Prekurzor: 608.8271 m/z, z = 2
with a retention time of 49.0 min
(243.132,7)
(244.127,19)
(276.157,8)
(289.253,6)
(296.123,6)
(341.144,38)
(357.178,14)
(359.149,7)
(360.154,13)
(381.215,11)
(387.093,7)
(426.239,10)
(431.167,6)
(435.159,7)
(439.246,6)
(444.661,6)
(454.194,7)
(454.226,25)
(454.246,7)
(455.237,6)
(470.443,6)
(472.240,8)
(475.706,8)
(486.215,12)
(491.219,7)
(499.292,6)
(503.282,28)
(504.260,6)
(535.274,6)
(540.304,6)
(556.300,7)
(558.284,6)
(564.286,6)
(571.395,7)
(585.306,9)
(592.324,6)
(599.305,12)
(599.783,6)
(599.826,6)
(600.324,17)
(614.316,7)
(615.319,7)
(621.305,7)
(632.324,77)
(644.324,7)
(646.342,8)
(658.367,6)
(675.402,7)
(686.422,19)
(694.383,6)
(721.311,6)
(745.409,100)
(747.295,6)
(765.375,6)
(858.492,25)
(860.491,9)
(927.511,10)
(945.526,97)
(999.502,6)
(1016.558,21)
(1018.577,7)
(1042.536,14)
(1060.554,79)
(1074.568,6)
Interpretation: (cam)-VDSLLENLEK
Match confidence: very likely, 85%
Elemental formula: C52H89N13O20; Calculated monoisotopic mass: 1215.6347 Da; Precursor error: +4.1 ppm; Matched intensity: 59%; Bond coverage: 7 of 9; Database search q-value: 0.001; Precursor neutral mass: 1215.640 Da; Order taken from the database: N7-L8, E9-K10
What each peak is: 276.157 -> y2, 503.282 -> y4, 632.324 -> y5, 745.409 -> y6, 858.492 -> y7, 945.526 -> y8, 1060.554 -> y9, 472.240 -> b4, 614.316 -> y5-H2O, 927.511 -> y8-H2O, 1042.536 -> y9-H2O, 341.144 -> b3-H2O, 454.226 -> b4-H2O, 244.127 -> a2, 243.132 -> int. LE, 357.178 -> int. LEN

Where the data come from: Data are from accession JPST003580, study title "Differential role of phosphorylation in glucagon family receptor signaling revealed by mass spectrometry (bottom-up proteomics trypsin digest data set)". Taxon: Homo sapiens. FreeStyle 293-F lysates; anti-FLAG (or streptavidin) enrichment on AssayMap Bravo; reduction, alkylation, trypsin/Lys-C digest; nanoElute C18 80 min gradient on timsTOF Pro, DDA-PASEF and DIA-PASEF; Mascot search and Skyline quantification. Sample conditions: strain: FreeStyle 293-F; material: cells; treatment: glucagon (1-29); dose: 1 µM; time: 10 min. Proteolytic enzyme: trypsin.